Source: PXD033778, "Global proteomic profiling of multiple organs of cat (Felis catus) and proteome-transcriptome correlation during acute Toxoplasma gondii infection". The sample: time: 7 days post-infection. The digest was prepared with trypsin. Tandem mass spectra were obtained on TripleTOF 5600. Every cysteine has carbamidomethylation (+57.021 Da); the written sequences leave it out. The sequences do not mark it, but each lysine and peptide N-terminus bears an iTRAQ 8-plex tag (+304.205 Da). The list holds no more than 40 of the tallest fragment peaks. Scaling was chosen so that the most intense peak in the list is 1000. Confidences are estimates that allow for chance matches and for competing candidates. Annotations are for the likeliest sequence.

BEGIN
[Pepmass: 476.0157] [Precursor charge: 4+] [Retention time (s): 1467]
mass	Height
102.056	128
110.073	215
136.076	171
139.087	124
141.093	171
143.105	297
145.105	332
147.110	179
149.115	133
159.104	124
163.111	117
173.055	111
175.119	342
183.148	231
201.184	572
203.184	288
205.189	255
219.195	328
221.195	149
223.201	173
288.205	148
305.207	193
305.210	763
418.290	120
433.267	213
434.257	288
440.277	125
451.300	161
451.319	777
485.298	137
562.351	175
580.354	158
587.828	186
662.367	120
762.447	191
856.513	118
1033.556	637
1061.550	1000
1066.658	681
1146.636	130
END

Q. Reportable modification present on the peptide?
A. No reportable modification.

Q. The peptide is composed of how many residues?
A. Its length is 10 residues.

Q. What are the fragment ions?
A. E immonium = 102.056, b1 = 434.257, y1 = 451.319, y2-H2O = 562.351, y2 = 580.354, b7++ = 587.828, b3 = 662.367, a6 = 1033.556, b6 = 1061.550

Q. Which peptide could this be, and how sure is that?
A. ELDRNELFEK 0.90

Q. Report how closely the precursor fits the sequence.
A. A theoretical m/z of 476.0202 puts the error at -9.4 ppm.

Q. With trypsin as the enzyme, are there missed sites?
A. 1, located after R4.

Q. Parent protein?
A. Dynamin-like GTPase OPA1, mitochondrial (OPA1, A0ABI7ZJL2), residues 642 to 651.